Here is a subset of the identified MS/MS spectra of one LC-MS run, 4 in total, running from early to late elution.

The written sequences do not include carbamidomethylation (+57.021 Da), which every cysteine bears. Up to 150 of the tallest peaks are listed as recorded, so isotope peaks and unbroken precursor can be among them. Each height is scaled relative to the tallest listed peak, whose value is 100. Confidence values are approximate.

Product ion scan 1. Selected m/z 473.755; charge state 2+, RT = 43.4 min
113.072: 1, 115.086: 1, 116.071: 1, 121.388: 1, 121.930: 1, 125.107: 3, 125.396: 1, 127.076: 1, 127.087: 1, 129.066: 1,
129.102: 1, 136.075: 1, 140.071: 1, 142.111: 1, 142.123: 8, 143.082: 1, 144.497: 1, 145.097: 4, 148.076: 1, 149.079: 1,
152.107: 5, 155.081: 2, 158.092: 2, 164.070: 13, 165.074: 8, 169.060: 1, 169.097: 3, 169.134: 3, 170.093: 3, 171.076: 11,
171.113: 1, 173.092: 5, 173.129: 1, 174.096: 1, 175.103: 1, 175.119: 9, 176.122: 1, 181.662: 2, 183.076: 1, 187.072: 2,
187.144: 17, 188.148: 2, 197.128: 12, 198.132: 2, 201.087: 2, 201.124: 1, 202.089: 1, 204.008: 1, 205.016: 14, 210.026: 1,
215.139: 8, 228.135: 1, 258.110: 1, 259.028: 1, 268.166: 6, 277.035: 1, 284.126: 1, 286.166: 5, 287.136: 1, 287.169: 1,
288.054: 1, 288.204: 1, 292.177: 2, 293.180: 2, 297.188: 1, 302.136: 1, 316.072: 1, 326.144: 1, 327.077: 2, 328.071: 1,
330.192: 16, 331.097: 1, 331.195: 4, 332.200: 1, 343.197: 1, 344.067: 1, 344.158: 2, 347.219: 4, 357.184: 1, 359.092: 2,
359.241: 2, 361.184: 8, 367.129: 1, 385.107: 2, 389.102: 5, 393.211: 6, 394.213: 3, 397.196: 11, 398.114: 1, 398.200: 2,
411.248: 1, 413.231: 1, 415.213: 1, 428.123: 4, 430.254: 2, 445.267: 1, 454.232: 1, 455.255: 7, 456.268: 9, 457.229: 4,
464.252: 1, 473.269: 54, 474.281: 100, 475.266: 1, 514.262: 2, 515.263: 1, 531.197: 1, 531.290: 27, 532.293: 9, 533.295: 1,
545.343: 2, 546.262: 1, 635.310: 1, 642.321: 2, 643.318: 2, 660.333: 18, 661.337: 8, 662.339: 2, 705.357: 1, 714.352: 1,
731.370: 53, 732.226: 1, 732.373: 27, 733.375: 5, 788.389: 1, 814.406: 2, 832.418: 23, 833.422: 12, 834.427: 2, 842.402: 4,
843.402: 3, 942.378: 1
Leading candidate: LTAEGLGER isolated at M+1
Confidence in the match: 0.99
PTMs: none
Monoisotopic mass: 944.4927 Da
Order not shown by the fragments: G5-L6, G7-E8
Peak labels:
y1: 175.119
y3: 361.184
y5: 531.290
y6: 660.333
y7: 731.370
y8: 832.418
b2: 215.139
y1-17: 158.092
y2-17: 287.136
y3-17: 344.158
y5-17: 514.262
y6-18: 642.321
y7-18(2+): 357.184
y8-18: 814.406
b2-18: 197.128
b3-18: 268.166
b5-18: 454.232
a2: 187.144
prec-18(2+): 464.252
TA-28 internal: 145.097
TA-18 internal: 155.081
EG-18 internal: 169.060
GL internal: 171.113
TA internal: 173.092
AE-18 internal: 183.076
EG internal: 187.072
AE internal: 201.087
GLG internal: 228.135
AEG internal: 258.110
TAE-18 internal: 284.126
TAE internal: 302.136
TA internal M+1: 174.096
y1 M+1: 176.122
a2 M+1: 188.148
b2-18 M+1: 198.132
AE internal M+1: 202.089
y5-17 M+1: 515.263
y5 M+1: 532.293
y5 M+2: 533.295
y6 M+1: 661.337
y6 M+2: 662.339
y7 M+1: 732.373
y7 M+2: 733.375
y8 M+1: 833.422
y8 M+2: 834.427

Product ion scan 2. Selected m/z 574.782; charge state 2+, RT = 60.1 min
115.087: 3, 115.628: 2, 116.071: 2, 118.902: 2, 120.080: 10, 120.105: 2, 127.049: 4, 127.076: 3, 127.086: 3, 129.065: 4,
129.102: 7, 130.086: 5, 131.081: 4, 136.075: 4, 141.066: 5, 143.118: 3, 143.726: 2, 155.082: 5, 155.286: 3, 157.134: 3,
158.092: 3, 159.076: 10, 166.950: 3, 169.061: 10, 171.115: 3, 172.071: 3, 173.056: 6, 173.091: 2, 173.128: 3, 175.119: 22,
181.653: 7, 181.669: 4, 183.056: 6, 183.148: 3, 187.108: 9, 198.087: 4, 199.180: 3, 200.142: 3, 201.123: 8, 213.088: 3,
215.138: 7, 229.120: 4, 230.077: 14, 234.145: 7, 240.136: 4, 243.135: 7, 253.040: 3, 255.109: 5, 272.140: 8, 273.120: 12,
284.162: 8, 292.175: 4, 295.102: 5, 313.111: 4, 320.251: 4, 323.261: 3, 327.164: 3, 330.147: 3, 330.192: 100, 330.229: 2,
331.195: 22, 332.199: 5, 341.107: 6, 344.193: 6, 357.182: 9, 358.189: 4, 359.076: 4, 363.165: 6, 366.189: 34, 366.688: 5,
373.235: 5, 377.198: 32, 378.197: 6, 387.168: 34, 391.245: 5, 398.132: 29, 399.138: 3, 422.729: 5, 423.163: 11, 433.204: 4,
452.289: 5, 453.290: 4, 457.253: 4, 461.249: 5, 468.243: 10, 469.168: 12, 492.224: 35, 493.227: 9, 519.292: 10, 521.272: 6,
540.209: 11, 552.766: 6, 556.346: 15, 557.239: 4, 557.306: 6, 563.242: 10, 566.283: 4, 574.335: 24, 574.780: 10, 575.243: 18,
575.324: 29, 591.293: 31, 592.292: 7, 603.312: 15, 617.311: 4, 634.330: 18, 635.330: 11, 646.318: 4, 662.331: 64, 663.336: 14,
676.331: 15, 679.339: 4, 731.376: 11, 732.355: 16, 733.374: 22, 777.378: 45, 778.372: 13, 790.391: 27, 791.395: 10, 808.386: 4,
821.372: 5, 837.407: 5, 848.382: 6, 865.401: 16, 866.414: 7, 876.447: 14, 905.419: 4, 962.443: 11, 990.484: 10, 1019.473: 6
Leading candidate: TGNVTLAEGPPA, carrying a sodium ion in place of a proton (+21.982 Da) at an undetermined site
Confidence in the match: 0.90
Peak labels:
y2: 187.108
y3: 284.162
y6: 563.242
y7: 676.331
y8: 777.378
y9: 876.447
y10: 990.484
b2: 159.076
b3: 273.120
b8: 808.386
b9: 865.401
b10: 962.443
b2-18: 141.066
b3-18: 255.109
b9-17: 848.382
a2: 131.081
a9: 837.407
prec(2+): 574.780

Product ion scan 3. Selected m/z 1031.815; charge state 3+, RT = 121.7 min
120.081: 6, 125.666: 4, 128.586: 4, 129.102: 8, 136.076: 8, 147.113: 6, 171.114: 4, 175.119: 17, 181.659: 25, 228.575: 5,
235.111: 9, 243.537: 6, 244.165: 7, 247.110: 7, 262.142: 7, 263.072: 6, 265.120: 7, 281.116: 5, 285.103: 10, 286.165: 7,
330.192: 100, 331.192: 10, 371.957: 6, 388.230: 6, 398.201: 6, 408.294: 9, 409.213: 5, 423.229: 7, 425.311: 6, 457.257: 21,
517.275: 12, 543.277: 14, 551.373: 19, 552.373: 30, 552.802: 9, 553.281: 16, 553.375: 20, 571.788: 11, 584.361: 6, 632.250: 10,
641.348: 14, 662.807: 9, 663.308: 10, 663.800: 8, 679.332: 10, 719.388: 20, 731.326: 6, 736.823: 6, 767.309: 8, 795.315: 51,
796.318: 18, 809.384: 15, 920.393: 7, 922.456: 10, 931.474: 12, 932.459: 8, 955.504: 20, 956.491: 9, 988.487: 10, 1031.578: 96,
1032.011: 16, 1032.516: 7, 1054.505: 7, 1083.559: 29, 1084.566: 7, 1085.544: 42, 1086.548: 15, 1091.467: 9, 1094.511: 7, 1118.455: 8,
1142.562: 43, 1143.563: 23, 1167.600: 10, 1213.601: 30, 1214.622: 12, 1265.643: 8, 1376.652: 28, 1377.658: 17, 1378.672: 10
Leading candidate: M(+15.99)HFEAYPPEVNSANIYAGPGPDSMLAAAR isolated at M+1
Confidence in the match: 0.90
PTMs: oxidation on M1
Monoisotopic mass: 3091.4168 Da
Order not shown by the fragments: M1-H2, F3-A5, P7-E9, V10-I15, P21-D22, S23-L25
Peak labels:
y1: 175.119
y4: 388.230
y7: 719.388
y9: 931.474
y10: 988.487
y11: 1085.544
y11(2+): 543.277
y12: 1142.562
y12(2+): 571.788
y13: 1213.601
y14: 1376.652
b2: 285.103
b5: 632.250
b6: 795.315
b9: 1118.455
b13-17(2+): 736.823
F immonium: 120.081
Y immonium: 136.076
b6 M+1: 796.318
y11 M+1: 1086.548
y12 M+1: 1143.563
y14 M+1: 1377.658
y14 M+2: 1378.672

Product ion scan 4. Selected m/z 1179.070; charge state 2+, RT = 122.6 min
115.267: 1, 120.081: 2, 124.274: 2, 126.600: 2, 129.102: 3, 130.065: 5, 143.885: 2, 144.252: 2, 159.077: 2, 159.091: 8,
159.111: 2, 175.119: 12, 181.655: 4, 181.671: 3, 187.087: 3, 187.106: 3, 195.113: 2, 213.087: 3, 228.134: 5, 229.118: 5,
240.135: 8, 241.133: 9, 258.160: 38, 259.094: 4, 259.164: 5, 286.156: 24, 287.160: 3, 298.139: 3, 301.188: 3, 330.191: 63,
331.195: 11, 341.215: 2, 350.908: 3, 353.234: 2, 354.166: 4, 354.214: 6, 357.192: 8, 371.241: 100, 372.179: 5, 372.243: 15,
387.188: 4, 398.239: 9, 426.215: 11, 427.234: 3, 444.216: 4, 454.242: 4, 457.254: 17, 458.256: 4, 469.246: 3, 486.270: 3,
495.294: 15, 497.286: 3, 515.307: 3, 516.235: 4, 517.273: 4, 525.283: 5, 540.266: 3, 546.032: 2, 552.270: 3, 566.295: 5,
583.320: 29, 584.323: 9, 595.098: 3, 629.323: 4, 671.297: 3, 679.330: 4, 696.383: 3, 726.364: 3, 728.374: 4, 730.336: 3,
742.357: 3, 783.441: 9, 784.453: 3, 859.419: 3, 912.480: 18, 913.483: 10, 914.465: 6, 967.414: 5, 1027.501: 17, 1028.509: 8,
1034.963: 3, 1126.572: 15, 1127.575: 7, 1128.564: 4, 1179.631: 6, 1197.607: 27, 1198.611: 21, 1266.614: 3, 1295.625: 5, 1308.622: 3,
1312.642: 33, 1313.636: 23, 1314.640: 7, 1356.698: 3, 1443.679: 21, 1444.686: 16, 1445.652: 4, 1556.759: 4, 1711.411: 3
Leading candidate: WVASVEELMN(+0.98)AVDESIPDPVR
Confidence in the match: 0.99
PTMs: deamidation on N10
Monoisotopic mass: 2356.1257 Da
Order not shown by the fragments: W1-V2, V5-E7, S15-I16, P19-V20
Peak labels:
y1: 175.119
y3: 371.241
y4: 486.270
y5: 583.320
y7: 783.441
y8: 912.480
y9: 1027.501
y10: 1126.572
y11: 1197.607
y12: 1312.642
y13: 1443.679
y14: 1556.759
b2: 286.156
b3: 357.192
b4: 444.216
b8: 914.465
b13: 1445.652
y3-17: 354.214
y4-17: 469.246
y5-17: 566.295
y12-17: 1295.625
b4-18: 426.215
b5-18: 525.283
a2: 258.160
AS internal: 159.077
SV-28 internal: 159.111
SV internal: 187.106
PD internal: 213.087
VE internal: 229.118
EE internal: 259.094
EEL-18 internal: 354.166
EEL internal: 372.179
ASVE internal: 387.188
W immonium: 159.091
a2 M+1: 259.164
b2 M+1: 287.160
y3 M+1: 372.243
y5 M+1: 584.323
y8 M+1: 913.483
y9 M+1: 1028.509
y10 M+1: 1127.575
y11 M+1: 1198.611
y12 M+1: 1313.636
y12 M+2: 1314.640
y13 M+1: 1444.686

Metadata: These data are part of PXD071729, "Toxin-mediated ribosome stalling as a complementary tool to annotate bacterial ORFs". Sample species: Mycobacterium tuberculosis H37Rv. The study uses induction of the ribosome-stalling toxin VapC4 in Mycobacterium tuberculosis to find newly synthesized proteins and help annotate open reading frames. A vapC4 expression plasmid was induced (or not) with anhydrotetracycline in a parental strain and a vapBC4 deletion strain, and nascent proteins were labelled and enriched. enzyme=trypsin. The instrument in this experiment was Orbitrap Eclipse.